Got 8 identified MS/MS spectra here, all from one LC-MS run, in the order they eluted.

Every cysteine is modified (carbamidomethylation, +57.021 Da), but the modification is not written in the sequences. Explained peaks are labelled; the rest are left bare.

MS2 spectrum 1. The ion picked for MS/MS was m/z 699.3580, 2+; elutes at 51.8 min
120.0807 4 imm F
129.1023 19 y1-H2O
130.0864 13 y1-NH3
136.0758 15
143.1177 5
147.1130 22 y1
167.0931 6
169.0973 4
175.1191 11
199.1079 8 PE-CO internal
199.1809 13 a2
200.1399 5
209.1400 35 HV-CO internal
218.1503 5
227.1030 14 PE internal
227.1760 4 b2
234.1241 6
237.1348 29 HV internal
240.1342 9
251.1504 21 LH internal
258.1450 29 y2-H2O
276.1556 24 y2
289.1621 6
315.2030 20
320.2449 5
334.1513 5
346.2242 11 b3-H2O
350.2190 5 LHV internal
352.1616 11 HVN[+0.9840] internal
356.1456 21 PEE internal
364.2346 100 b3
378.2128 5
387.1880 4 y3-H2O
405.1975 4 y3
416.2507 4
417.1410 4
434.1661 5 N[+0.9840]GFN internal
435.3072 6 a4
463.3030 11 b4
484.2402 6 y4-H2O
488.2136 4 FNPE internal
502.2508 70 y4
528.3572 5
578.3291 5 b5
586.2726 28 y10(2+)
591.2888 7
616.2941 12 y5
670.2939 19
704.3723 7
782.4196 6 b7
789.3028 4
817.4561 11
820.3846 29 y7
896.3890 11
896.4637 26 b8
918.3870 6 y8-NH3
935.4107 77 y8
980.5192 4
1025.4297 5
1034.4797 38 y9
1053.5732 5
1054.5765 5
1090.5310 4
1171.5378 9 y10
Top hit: ILHVN[+0.9840]GFNPEEK, probability 99%

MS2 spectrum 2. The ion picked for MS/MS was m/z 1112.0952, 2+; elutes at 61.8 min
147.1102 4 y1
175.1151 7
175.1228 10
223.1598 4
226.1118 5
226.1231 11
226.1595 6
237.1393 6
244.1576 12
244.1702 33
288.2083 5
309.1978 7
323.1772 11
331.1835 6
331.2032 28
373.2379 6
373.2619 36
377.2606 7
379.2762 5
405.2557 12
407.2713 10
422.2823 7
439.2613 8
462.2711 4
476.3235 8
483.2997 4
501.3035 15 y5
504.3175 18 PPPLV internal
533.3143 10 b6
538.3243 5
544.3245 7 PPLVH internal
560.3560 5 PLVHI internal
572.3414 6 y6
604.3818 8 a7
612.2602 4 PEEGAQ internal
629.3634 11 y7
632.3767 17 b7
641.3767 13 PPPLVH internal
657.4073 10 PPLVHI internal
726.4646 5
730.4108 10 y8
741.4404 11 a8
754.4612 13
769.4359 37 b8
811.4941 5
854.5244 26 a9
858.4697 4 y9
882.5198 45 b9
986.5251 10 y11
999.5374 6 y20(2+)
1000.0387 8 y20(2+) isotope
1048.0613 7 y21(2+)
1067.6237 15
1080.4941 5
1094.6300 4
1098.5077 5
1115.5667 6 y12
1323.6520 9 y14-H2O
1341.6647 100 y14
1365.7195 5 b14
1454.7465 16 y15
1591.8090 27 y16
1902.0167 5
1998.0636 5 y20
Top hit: AGPPPLVHIPEEGAQTGAGLSPK, probability 99%

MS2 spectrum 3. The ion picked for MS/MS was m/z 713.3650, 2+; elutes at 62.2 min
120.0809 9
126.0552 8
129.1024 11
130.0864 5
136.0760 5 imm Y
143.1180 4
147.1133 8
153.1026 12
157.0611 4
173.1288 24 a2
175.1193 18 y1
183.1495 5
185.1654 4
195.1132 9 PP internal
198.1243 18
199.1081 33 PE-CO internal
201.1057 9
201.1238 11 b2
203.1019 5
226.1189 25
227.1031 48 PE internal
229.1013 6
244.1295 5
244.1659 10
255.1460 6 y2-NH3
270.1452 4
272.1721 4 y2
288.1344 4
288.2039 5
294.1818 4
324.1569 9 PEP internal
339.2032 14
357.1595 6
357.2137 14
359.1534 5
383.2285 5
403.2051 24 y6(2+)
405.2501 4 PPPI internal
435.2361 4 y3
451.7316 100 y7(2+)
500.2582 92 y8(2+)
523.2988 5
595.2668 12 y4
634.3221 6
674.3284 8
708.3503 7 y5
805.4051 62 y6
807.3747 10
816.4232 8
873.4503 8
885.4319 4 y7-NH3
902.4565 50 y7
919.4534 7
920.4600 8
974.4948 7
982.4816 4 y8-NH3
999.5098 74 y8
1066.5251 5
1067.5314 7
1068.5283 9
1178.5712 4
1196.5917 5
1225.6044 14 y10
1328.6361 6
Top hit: SIPEPPPICYPR, probability 99%

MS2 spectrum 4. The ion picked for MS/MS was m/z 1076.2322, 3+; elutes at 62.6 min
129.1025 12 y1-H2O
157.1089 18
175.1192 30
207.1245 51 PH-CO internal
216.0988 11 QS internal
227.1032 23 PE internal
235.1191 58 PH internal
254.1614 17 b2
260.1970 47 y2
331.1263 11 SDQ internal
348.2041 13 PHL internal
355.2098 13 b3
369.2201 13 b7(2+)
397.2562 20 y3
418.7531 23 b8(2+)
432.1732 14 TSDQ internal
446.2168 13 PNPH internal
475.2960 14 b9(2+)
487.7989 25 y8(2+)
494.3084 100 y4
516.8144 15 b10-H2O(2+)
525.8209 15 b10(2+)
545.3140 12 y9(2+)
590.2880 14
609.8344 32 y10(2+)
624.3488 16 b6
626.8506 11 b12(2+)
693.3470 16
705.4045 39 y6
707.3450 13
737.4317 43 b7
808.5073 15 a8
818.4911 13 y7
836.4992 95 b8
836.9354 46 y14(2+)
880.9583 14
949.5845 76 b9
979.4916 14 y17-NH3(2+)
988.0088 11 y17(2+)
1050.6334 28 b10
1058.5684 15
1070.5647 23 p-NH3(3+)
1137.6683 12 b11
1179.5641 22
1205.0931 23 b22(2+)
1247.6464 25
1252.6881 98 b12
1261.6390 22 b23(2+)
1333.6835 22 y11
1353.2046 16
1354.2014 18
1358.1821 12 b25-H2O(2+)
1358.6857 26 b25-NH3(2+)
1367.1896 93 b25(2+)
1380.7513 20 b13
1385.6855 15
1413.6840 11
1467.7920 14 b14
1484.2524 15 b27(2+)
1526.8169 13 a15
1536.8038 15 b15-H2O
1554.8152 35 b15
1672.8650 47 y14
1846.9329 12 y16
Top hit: RPTPATLVLTSDQSSPEIDEDRIPNPHLK, probability 99%

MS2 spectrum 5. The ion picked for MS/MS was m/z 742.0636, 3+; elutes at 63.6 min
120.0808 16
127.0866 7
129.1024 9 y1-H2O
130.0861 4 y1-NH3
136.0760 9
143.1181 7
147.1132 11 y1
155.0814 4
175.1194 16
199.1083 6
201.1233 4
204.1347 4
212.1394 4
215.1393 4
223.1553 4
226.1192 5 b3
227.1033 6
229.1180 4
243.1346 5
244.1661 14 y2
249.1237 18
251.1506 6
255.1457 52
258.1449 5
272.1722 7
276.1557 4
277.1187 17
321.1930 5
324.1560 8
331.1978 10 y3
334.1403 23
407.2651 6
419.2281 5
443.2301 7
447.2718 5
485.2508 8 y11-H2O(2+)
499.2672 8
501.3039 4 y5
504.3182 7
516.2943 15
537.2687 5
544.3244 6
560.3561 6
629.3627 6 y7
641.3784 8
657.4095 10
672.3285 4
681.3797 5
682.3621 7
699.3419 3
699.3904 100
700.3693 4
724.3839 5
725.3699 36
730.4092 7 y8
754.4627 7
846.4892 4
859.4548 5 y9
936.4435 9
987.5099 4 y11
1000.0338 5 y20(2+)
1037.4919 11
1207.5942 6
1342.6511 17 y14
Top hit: AGPPPLVHIPEEGAQ[+0.9840]TGAGLSPK, probability 90%

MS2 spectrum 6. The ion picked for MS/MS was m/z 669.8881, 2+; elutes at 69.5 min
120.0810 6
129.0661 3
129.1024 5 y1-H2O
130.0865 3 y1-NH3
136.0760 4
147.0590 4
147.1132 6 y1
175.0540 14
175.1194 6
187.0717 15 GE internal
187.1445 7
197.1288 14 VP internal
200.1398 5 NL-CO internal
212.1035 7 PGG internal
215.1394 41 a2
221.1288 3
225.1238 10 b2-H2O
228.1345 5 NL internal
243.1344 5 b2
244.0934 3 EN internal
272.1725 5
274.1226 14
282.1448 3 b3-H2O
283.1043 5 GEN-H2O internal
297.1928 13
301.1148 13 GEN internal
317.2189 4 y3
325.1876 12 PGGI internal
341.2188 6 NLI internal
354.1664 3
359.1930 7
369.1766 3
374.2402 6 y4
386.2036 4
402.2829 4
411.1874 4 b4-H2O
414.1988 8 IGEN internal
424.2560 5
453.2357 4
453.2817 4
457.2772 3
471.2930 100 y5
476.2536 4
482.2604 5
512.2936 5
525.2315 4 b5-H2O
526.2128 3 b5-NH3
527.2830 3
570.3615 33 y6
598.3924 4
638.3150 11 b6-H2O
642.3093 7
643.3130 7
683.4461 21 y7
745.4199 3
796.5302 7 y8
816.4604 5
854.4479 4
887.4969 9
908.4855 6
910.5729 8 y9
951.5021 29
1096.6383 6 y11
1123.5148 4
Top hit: Q[+0.9840]IGENLIVPGGIK, probability 99%

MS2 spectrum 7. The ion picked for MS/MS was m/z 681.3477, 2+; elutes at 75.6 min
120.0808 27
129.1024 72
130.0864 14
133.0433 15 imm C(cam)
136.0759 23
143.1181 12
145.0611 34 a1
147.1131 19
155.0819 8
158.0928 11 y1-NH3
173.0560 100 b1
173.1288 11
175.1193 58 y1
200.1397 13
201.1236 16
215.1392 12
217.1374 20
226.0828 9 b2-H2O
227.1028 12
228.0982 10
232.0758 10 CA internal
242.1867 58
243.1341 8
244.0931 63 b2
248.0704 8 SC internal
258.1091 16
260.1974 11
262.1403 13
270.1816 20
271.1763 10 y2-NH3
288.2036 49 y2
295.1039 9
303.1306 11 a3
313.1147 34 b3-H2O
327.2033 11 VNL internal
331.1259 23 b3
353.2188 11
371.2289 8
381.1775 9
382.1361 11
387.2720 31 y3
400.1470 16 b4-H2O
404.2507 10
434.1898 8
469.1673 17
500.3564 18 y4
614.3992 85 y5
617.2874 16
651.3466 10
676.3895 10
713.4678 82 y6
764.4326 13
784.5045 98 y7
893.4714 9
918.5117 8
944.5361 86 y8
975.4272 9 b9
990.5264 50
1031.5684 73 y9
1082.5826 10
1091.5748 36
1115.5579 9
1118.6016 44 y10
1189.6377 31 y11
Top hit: [+43.0058]-EASSCAVNLVLR, probability 99%

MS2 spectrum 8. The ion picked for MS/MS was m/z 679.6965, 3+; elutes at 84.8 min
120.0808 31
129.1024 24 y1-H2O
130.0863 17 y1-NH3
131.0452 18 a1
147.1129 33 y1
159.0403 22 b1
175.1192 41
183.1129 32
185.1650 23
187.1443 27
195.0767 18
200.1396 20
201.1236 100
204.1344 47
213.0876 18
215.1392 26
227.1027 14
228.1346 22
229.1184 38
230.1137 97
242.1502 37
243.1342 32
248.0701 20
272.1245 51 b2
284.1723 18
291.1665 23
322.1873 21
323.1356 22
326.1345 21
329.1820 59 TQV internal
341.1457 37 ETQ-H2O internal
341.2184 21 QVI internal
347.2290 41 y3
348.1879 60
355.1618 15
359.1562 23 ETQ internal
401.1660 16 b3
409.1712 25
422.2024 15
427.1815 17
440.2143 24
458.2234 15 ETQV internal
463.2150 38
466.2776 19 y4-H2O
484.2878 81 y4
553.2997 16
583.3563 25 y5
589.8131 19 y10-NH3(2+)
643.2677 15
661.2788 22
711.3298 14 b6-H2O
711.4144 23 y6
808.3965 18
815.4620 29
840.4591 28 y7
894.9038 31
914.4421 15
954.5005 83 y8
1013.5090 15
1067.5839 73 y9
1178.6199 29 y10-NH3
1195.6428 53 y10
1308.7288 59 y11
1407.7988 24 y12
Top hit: [+43.0058]-DLETQVIQLNEQVHSLK, probability 99%

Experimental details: The sample was sourced from Homo sapiens. Recorded for this sample: clinical group: histologically normal; time: fetal; material: brain; extract: basic reversed-phase peptide fractionation; method: basic reversed-phase fractionation, LTQ Orbitrap Elite; fraction: 09. Digestion: trypsin. The technique used to fragment the peptides was HCD.